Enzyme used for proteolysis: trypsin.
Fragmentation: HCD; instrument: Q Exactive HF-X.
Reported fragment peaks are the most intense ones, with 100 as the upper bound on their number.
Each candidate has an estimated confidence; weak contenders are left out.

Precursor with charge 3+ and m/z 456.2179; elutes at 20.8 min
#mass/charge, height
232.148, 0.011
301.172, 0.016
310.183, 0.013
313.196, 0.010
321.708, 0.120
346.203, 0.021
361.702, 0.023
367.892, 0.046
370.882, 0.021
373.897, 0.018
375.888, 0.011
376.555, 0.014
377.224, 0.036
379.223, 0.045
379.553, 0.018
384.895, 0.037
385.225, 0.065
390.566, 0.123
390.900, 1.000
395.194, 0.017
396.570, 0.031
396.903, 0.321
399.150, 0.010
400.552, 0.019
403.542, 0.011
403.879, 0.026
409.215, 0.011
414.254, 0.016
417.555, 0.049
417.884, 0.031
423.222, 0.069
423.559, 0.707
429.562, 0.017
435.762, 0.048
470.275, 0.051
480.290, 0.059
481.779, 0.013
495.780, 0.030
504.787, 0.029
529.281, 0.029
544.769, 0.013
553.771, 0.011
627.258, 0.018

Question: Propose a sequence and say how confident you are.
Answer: {"S[Phospho]R[Label:13C(6)]S[Phospho]IDR[Label:13C(6)]GLER[Label:13C(6)]": "confident"}

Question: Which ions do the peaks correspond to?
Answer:
423.559  p-H3PO4+++
321.708  y5++
480.290  y4
470.275  y8-H3PO4++
435.762  y7++
379.223  y6++
400.552  y9+++
627.258  b5-H3PO4
395.194  b6-H3PO4++
310.183  y2
544.769  b9-H3PO4++
232.148  b2-H3PO4
399.150  b3-H3PO4
313.196  y5-NH3++